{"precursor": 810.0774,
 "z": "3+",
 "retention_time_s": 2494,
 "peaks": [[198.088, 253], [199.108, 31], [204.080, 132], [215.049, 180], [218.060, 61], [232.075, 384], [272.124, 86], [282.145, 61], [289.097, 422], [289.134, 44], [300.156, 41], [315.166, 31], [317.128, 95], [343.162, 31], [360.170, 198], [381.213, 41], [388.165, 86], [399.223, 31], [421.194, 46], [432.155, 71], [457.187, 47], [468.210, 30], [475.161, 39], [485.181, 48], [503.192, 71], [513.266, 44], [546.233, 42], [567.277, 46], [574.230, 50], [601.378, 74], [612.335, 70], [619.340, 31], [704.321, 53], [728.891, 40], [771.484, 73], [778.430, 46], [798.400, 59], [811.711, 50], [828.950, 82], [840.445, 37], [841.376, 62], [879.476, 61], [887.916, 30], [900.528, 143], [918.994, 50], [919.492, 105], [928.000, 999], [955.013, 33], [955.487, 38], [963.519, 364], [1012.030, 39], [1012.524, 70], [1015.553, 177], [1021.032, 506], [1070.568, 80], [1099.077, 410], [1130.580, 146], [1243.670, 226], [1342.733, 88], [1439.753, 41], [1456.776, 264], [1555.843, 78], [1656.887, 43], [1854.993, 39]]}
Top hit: AC[Carbamidomethyl]GVDAPTTVNVLDDEGIRQGIK
Conf.: 99%
Alternatives: none close
Mods: carbamidomethylation on C2; Theoretical neutral mass: 2427.2064 Da; Precursor mass error: +1.6 ppm; Cleavages seen: 16 of 22
Ions assigned: 601.38 y5, 771.48 y7, 900.53 y8, 1015.55 y9, 1130.58 y10, 1243.67 y11, 1342.73 y12, 1456.78 y13, 728.89 y13(2+), 1555.84 y14, 778.43 y14(2+), 1656.89 y15, 828.95 y15(2+), 879.48 y16(2+), 1854.99 y17, 928.00 y17(2+), 963.52 y18(2+), 1021.03 y19(2+), 1070.57 y20(2+), 1099.08 y21(2+), 232.08 b2, 289.10 b3, 388.17 b4, 503.19 b5, 574.23 b6, 1439.75 y13-17, 918.99 y17-18(2+), 919.49 y17-17(2+), 955.01 y18-17(2+), 1012.03 y19-18(2+), 1012.52 y19-17(2+), 485.18 b5-18, 204.08 a2, 360.17 a4, 546.23 a6, 199.11 PT internal, 218.06 C[Carbamidomethyl]G internal, 272.12 GVD internal, 282.15 PTT-18 internal, 300.16 PTT internal, 315.17 TVN internal, 317.13 C[Carbamidomethyl]GV internal, 343.16 GVDA internal, 399.22 PTTV internal, 432.16 C[Carbamidomethyl]GVD internal, 513.27 PTTVN internal, 612.34 PTTVNV internal

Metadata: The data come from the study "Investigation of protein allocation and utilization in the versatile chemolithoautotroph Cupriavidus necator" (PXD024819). Species sampled: Cupriavidus necator H16. Experimental condition: strain: H16 (DSM 428); genome: GCA_000009285.2; material: whole cells; setting: chemostat steady state; medium: minimal medium, ammonium limitation (fructose carbon source); dilution rate: 0.25 per hour. Enzyme used for proteolysis: trypsin. Which instrument and fragmentation? Q Exactive HF and HCD.